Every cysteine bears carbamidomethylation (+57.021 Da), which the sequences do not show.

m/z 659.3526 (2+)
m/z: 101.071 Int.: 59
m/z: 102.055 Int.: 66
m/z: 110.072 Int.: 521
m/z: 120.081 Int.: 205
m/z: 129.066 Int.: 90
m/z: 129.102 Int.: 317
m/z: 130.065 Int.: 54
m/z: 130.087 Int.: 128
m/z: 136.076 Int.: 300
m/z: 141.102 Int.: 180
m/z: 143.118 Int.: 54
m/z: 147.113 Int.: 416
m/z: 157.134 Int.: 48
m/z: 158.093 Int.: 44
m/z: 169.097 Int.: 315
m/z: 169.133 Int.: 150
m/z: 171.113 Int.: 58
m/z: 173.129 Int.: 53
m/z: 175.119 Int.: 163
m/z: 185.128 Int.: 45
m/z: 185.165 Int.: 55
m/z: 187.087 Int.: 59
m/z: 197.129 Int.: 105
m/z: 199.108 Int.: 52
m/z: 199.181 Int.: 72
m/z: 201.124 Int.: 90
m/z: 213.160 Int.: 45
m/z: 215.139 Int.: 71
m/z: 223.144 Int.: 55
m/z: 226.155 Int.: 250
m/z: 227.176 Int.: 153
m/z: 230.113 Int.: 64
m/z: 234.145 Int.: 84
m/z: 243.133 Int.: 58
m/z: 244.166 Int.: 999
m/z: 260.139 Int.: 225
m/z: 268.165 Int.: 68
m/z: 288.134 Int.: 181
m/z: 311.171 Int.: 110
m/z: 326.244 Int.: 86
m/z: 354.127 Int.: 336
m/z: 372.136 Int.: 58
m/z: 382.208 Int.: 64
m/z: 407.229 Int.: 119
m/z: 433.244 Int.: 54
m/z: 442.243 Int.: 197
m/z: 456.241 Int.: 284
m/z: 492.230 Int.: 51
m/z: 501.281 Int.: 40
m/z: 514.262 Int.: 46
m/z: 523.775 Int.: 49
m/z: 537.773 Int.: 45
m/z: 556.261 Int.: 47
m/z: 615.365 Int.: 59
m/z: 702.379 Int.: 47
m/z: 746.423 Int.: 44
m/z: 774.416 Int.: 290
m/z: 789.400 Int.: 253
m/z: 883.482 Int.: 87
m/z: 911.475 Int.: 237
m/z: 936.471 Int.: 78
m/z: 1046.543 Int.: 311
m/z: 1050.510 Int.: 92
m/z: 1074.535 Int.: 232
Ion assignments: 147.113 is y1+, 244.166 is y2+, 407.229 is y3+, 243.133 is b2+, 514.262 is b4+, 774.416 is b6+, 911.475 is b7+, 456.241 is b7++, 1074.535 is b8+, 537.773 is b8++, 129.102 is y1-H2O+, 130.087 is y1-NH3+, 226.155 is y2-H2O+, 382.208 is b3-NH3+, 102.055 is a1+, 215.139 is a2+, 746.423 is a6+, 883.482 is a7+, 1046.543 is a8+, 110.072 is imm H, 120.081 is imm F, 136.076 is imm Y
First choice: EIRDLFHYPK
Estimated confidence: 98%
Alternatives: nothing close
Mods: none
Formula: C62H92N16O16
Calculated mass: 1316.6877 Da
Matched intensity: 55%
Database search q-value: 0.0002
From protein: Kynureninase (kynu-1, Q18026)
Taxon: Caenorhabditis elegans
Observed mass: 1316.691 Da
Residues the ladder does not order: E1-I2, R3-D4, L5-F6

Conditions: Species listed for the study: Caenorhabditis elegans and Homo sapiens. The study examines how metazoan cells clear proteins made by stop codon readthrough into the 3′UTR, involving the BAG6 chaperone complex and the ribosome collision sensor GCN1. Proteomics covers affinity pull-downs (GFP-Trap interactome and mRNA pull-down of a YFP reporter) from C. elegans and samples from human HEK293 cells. For digestion, trypsin was used. Which instrument and fragmentation? Q Exactive HF and HCD.